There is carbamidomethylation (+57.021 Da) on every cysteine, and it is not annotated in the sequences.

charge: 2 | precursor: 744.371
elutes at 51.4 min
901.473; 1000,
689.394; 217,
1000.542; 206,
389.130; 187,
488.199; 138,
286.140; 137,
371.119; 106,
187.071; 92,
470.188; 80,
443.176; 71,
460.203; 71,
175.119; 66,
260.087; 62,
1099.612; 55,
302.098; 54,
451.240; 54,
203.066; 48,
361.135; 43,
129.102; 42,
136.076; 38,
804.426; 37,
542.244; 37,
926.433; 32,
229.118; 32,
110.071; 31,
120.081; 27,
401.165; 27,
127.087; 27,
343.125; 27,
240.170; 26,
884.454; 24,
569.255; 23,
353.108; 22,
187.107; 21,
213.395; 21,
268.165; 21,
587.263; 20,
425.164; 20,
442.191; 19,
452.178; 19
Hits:
#1 SDGEVVPDGSSVLAR, probability 0.99
Modifications: none
Elemental formula: C61H102N18O25
Bonds covered: 8 of 14
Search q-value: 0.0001
Source protein: Metalloendopeptidase (DPMN_149958, A0A9D4FCS7)
Residues: 338-352
Species: Dreissena polymorpha
Measured neutral mass: 1486.727 Da
Fragment assignments: 175.119 [y1], 187.071 [int. GE], 187.107 [int. SV], 203.066 [b2], 229.118 [int. EV], 260.087 [b3], 286.140 [int. GEV], 302.098 [int. DGE], 361.135 [a4], 371.119 [b4-H2O], 389.130 [b4], 401.165 [int. DGEV], 451.240 [y9 2+], 460.203 [a5], 470.188 [b5-H2O], 488.199 [b5], 569.255 [b6-H2O], 587.263 [b6], 689.394 [y7], 804.426 [y8], 884.454 [y9-NH3], 901.473 [y9], 1000.542 [y10], 1099.612 [y11]

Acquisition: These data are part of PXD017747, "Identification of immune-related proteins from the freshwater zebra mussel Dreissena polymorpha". Species: Dreissena polymorpha. Digestion: trypsin. Mass spectrometer: Q Exactive HF.